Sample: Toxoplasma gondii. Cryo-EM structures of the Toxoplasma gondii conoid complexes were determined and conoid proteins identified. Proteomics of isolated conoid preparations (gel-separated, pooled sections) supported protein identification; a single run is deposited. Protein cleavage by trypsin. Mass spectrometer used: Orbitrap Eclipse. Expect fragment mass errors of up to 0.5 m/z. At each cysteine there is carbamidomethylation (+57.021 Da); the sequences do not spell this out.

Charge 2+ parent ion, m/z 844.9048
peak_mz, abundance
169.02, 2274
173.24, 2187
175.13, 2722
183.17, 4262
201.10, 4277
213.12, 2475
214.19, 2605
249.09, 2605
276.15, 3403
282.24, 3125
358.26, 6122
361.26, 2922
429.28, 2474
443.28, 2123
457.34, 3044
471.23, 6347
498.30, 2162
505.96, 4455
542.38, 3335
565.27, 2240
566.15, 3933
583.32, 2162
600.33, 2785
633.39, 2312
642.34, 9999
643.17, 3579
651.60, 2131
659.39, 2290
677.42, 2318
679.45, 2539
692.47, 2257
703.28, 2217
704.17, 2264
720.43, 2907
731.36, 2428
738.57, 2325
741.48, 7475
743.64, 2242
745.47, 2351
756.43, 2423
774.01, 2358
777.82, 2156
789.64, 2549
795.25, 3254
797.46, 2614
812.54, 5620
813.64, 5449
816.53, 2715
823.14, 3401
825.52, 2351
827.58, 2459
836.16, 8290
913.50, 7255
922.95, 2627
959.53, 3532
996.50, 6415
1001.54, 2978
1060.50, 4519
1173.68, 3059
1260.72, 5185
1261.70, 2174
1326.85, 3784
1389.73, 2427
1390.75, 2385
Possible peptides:
#1 VTVESLM(+15.99)TAVGSCYR (99%)
PTMs: oxidation on M7; Chemical formula: C70H117N19O25S2; Share of listed intensity explained: 40%; Cleavages seen: 10 of 14; Source protein: Pyrroline-5-carboxylate reductase (TGME49_236070, S8ETF2); Observed mass: 1687.795 Da
Annotated peaks: 173.24 -> a2, 175.13 -> y1, 183.17 -> b2-18, 201.10 -> b2, 282.24 -> b3-18, 429.28 -> b4, 457.34 -> y8^2, 498.30 -> y3 or b5-18, 642.34 -> y5, 643.17 -> y5 isotope, 741.48 -> y6, 812.54 -> y7, 836.16 -> parent-18^2, 913.50 -> y8, 1060.50 -> y9, 1173.68 -> y10, 1260.72 -> y11, 1261.70 -> y11 isotope, 1389.73 -> y12, 1390.75 -> y12 isotope